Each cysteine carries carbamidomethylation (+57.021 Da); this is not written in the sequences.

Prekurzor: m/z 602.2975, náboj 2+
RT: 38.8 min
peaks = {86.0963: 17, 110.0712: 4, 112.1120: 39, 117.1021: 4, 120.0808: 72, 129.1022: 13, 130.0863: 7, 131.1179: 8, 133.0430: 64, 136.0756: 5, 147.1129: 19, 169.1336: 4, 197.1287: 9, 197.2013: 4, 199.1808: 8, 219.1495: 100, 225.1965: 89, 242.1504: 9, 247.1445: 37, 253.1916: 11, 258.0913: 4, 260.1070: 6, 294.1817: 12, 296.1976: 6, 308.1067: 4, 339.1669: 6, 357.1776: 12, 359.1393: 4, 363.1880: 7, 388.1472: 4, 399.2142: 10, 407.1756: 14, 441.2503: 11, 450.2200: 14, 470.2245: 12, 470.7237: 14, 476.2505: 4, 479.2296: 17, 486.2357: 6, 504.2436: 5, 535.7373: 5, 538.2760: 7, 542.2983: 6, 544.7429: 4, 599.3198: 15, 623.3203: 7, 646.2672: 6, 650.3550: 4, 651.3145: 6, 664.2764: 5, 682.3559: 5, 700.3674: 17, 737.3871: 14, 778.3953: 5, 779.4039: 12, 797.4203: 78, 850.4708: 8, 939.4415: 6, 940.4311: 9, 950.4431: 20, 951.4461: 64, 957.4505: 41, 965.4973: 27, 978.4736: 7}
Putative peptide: FVCPTGTFFK (confidence 0.99)
Chemical formula: C58H82N12O14S
Monoisotopic mass: 1202.5794 Da
Share of listed intensity explained: 59%
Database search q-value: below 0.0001
Precursor neutral mass: 1202.580 Da
Fragment ions: 120.0808 (F immonium), 129.1022 (y1-H2O), 130.0863 (y1-NH3), 133.0430 (C(cam) immonium), 147.1129 (y1), 219.1495 (a2), 247.1445 (b2), 258.0913 (int CP), 260.1070 (int VC), 294.1817 (y2), 357.1776 (int PTGT), 359.1393 (int CPT), 399.2142 (y7++), 407.1756 (b3), 441.2503 (y3), 470.2245 (y8-H2O++), 470.7237 (y8-H2O++ M+1), 479.2296 (y8++), 504.2436 (int PTGTF), 542.2983 (y4), 599.3198 (y5), 651.3145 (int PTGTFF), 682.3559 (y6-H2O), 700.3674 (y6), 779.4039 (y7-H2O), 797.4203 (y7), 939.4415 (y8-H2O), 940.4311 (y8-NH3), 957.4505 (y8)

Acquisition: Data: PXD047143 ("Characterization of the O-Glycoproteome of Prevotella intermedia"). This one is from Prevotella intermedia ATCC 25611 = DSM 20706. Sample conditions: strain: ATCC 25611. The sample was digested using trypsin. Acquisition was done on Orbitrap Fusion Lumos.